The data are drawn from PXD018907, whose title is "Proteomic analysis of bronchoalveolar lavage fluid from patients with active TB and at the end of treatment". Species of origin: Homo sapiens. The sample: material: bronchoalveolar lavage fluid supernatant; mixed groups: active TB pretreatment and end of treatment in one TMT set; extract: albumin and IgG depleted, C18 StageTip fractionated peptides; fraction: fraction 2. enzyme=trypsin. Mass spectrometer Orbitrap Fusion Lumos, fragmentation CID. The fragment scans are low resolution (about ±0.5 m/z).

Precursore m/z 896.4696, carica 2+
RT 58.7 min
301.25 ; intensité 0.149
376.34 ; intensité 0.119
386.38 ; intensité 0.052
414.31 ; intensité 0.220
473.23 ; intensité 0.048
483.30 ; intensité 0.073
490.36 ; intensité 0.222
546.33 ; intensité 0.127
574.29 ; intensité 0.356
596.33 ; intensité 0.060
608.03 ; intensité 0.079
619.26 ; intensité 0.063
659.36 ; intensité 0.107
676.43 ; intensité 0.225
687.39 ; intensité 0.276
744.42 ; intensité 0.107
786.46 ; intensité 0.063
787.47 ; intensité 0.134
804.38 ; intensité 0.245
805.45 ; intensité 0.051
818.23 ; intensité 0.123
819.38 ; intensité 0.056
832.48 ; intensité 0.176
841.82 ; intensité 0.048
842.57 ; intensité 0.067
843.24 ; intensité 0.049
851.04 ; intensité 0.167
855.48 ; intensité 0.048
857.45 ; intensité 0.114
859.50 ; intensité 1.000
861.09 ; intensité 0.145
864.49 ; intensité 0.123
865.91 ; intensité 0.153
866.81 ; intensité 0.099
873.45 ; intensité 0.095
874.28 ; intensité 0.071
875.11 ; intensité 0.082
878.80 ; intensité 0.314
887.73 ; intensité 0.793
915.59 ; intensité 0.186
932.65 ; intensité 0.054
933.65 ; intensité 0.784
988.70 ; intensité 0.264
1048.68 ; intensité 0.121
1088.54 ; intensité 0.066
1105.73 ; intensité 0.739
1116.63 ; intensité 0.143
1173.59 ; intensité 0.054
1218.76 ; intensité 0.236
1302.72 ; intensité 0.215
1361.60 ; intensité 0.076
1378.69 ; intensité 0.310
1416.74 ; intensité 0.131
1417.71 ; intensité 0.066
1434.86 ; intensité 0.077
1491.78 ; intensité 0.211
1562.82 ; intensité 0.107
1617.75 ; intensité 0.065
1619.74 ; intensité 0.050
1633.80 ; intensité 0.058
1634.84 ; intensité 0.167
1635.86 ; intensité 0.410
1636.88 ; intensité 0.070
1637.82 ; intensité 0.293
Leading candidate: [+229.1629]-ALC[+57.0215]IGDEQGENK[+229.1629]
Match confidence: 99%
Monoisotopic mass: 1790.9238 Da
Precursor mass error: +0.4 ppm
Cleavages seen: 11 of 11
Protein match: Lactotransferrin (LTF, P02788)
Neutral mass: 1790.925 Da
Specificity: one end was not made by the enzyme
Residues whose order the peaks leave open: none
Peak assignments: b(6) = 859.50, p-H2O 2+ = 887.73, y(6) = 933.65, y(8) = 1105.73, b(3) = 574.29, y(10) = 1378.69, b(4) = 687.39, b(7) = 988.70, y(5) = 804.38, y(9) = 1218.76, y(4) = 676.43, y(2) = 490.36, b(2) = 414.31, b(10) = 1302.72, y(11) = 1491.78, y(6)-H2O = 915.59, b(1) = 301.25, b(8) = 1116.63, y(5)-NH3 = 787.47, b(11) = 1416.74, a(3) = 546.33, y(7) = 1048.68, y(1) = 376.34, b(5) = 744.42, a(4) or y(4)-NH3 = 659.36, y(10)-NH3 = 1361.60, b(6)-NH3 = 842.57, b(11) isotope = 1417.71, y(3) = 619.26, y(5)-H2O = 786.46, b(9) = 1173.59, a(2) = 386.38, y(5) isotope = 805.45, y(2)-NH3 = 473.23